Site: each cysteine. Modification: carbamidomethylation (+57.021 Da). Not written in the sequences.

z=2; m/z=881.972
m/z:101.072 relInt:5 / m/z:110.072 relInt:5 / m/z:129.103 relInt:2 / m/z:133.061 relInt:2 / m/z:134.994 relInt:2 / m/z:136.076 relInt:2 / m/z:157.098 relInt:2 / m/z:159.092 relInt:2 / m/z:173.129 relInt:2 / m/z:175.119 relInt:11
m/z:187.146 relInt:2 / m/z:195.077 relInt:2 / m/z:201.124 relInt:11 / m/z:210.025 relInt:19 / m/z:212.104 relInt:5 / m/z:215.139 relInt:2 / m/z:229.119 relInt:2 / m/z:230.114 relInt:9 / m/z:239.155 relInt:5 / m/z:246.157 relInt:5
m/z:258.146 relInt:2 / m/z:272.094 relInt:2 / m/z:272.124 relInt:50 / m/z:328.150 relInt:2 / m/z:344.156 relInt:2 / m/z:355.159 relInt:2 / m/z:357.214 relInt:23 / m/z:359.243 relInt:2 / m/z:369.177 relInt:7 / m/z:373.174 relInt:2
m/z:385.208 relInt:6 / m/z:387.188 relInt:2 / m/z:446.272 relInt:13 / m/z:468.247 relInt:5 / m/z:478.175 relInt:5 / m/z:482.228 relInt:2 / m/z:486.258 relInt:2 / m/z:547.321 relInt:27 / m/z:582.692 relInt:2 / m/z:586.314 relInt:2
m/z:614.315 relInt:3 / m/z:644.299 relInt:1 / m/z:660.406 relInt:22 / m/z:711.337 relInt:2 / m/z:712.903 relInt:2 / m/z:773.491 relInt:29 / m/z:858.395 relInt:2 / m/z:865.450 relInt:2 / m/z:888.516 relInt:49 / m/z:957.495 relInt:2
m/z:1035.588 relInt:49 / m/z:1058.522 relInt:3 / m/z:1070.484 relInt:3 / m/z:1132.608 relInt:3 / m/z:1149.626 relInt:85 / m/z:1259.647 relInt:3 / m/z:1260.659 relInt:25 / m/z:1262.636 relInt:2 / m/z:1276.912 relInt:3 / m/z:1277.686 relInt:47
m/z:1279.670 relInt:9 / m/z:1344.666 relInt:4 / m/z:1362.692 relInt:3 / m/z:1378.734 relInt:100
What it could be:
1. VGDITQNFDLLTSLAR (prob. 99%)
Calculated monoisotopic mass: 1761.9261 Da
Backbone bonds with an ion: 14 of 15
Organism: Acanthamoeba castellanii
Observed mass: 1761.929 Da
Peak annotations: {"immonium Q": 101.072, "a2": 129.103, "b2": 157.098, "SL-CO internal": 173.129, "y1": 175.119, "IT-CO internal": 187.146, "SL internal": 201.124, "TQ-H2O internal": 212.104, "IT internal": 215.139, "DI internal": 229.119, "TQ internal": 230.114, "y2": 246.157, "b3": 272.124, "TQN internal": 344.156, "a4": 357.214, "y3": 359.243, "b4": 385.208, "GDIT internal": 387.188, "y4": 446.272, "b5-H2O": 468.247, "b5": 486.258, "y5": 547.321, "b6": 614.315, "y6": 660.406, "b7-NH3": 711.337, "y7": 773.491, "b8-NH3": 858.395, "y8": 888.516, "y9": 1035.588, "y10-NH3": 1132.608, "y10": 1149.626, "y11-NH3": 1260.659, "y11": 1277.686, "y12": 1378.734}

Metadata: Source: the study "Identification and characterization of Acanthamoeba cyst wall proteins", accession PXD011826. The sample was taken from Acanthamoeba castellanii str. Neff. Sample details: strain: Neff; material: purified mature cyst walls. Protein cleavage by trypsin.